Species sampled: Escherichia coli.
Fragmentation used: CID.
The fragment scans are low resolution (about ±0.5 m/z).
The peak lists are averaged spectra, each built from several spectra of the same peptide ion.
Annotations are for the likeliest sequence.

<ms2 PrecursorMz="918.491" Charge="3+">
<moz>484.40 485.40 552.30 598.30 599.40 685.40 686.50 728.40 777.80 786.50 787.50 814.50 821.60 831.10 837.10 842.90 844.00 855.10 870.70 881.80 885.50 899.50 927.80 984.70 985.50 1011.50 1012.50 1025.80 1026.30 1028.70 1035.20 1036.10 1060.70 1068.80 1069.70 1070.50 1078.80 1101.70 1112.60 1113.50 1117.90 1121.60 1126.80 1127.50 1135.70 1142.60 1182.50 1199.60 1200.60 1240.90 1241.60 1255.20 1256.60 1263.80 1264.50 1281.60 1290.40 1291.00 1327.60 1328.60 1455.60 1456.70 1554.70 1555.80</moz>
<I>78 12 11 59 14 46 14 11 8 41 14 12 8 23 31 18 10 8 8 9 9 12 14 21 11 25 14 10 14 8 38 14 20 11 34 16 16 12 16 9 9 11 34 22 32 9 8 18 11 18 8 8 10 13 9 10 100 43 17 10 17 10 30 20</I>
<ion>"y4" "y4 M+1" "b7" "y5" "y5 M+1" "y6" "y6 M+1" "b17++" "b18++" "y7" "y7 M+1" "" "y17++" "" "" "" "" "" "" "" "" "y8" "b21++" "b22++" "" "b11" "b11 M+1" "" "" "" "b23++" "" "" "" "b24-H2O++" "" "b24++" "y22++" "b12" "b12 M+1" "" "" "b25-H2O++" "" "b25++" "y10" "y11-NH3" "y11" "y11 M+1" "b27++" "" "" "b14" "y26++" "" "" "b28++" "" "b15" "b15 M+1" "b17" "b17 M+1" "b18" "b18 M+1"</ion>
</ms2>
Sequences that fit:
* AGVPAGVFNVVTGSAGAVGNELTSNPLVR	0.99
Modified residues: none
Intensity explained: 72%
Protein match: Succinate-semialdehyde dehydrogenase [NADP(+)] GabD (gabD, P25526)
Position in protein: 199-227
Organism: Escherichia coli
Order not fixed by the main ion series: A1-V3, P4-V7, F8-V11, G13-S14, G16-A17, N20-E21, P26-L27